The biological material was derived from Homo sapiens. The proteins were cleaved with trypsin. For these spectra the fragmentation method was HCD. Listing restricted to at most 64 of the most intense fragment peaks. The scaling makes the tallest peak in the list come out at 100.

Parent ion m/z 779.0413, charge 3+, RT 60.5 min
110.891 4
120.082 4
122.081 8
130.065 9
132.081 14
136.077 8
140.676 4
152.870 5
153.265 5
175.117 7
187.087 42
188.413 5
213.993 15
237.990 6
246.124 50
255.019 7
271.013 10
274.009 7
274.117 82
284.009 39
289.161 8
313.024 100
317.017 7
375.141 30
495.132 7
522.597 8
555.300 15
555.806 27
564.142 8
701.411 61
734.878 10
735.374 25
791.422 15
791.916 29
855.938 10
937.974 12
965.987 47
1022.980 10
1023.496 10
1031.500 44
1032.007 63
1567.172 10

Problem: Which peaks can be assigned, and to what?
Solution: 175.117 = y1 +R; 289.161 = y2 +N; 701.411 = y5 +WII; 555.300 = y8^2+ +RHD; 734.878 = y11^2+ +PFD; 791.422 = y12^2+ +L; 855.938 = y13^2+ +E; 965.987 = y15^2+ +GY; 1031.500 = y16^2+ +M; 274.117 = b2 +SW; 1022.980 = y16-17^2+; 246.124 = a2; 120.082 = Imm-F; 136.077 = Imm-Y; 1032.007 = y16^2+ isotope

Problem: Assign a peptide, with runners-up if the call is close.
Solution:
1. SWMGYELPFDRHDWIINR: high

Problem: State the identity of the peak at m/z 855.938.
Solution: m/z: 855.938 | Ion: y13^2+ | Description: the last 13 residues (ELPFDRHDWIINR), charge 2+

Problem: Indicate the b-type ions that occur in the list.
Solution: b2.